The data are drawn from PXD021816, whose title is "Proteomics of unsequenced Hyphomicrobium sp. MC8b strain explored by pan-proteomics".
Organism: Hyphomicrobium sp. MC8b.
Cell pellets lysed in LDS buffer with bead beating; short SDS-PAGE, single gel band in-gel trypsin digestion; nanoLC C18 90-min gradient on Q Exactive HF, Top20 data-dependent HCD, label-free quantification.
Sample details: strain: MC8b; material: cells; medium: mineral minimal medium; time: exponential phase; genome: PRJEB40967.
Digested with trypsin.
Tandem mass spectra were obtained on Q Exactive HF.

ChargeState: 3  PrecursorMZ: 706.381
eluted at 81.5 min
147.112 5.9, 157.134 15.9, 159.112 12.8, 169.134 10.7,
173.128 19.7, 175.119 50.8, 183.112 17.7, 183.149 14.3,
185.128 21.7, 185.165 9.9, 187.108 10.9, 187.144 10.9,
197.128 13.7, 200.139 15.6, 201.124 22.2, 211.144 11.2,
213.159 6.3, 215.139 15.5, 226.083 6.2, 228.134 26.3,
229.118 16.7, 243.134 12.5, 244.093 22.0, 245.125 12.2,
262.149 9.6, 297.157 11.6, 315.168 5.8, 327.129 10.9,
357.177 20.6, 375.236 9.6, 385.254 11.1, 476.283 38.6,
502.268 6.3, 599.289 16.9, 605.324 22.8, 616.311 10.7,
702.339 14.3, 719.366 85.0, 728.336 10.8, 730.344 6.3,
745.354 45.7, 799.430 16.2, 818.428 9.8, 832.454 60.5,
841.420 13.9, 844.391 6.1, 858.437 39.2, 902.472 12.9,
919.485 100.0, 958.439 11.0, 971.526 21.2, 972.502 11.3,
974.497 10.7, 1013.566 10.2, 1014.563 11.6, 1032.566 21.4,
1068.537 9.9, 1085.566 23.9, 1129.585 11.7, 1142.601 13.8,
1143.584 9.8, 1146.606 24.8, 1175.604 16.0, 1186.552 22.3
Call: KMELNELLNLSINETLSR
Confidence: 0.99
PTMs: none
Matched intensity: 75%
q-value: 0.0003
Protein: Protein-export membrane protein SecF (secF, N0B3K7)
Residues the ladder does not order: K1-L4
Ions assigned: 173.128 is int. LS-CO; 175.119 is y1; 183.112 is int. LS-H2O; 187.144 is int. TL-CO; 197.128 is int. TL-H2O; 200.139 is int. LN-CO; 201.124 is int. LS; 215.139 is int. TL; 226.083 is int. NE-H2O; 228.134 is int. LN; 243.134 is int. EL; 244.093 is int. NE; 245.125 is y2-NH3; 262.149 is y2; 297.157 is int. NLS-H2O; 315.168 is int. NLS; 357.177 is int. ELN; 375.236 is y3; 476.283 is y4; 502.268 is b4; 599.289 is b5-NH3; 605.324 is y5; 616.311 is b5; 702.339 is y6-NH3; 719.366 is y6; 728.336 is b6-NH3; 745.354 is b6; 799.430 is y14-H2O^2; 832.454 is y7; 841.420 is b7-NH3; 858.437 is b7; 919.485 is y8; 971.526 is b8; 1014.563 is y9-H2O; 1032.566 is y9; 1068.537 is b9-NH3; 1085.566 is b9; 1129.585 is y10-NH3; 1146.606 is y10